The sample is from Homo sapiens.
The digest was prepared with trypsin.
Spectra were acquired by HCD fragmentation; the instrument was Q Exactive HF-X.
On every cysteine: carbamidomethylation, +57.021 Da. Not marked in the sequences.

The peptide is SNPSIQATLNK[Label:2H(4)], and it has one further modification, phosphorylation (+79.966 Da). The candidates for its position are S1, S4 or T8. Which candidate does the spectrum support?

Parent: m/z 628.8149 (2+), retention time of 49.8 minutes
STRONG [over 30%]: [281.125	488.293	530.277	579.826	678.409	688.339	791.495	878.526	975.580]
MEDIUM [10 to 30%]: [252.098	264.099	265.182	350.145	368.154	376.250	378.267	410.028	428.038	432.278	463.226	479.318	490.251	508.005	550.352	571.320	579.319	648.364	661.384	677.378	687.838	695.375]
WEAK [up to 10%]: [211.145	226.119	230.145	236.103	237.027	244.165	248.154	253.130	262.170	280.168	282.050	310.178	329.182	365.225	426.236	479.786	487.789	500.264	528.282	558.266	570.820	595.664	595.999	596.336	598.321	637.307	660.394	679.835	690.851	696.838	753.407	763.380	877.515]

The residue carrying it is S1: S[Phospho]NPSIQATLNK[Label:2H(4)]. Modification at S1 explains y9++ at 488.293, y8 at 878.526 and y9 at 975.580; modification at S4 does not. Localization to S1 is in line with y9++ at 488.293, y8 at 878.526 and y9 at 975.580; localization to T8 is not.

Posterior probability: 0.99
Marked peaks: [(248.15, "y2-NH3"), (265.18, "y2"), (281.13, "b3-H3PO4"), (282.05, "b2"), (329.18, "internal SIQ"), (368.15, "b4-H3PO4"), (378.27, "y3"), (426.24, "internal PSIQ"), (479.32, "y4"), (479.79, "y9-NH3++"), (488.29, "y9++"), (550.35, "y5"), (579.83, "p-H3PO4++"), (598.32, "internal PSIQAT"), (660.39, "y6-H2O"), (661.38, "y6-NH3"), (678.41, "y6"), (791.50, "y7"), (878.53, "y8"), (975.58, "y9")]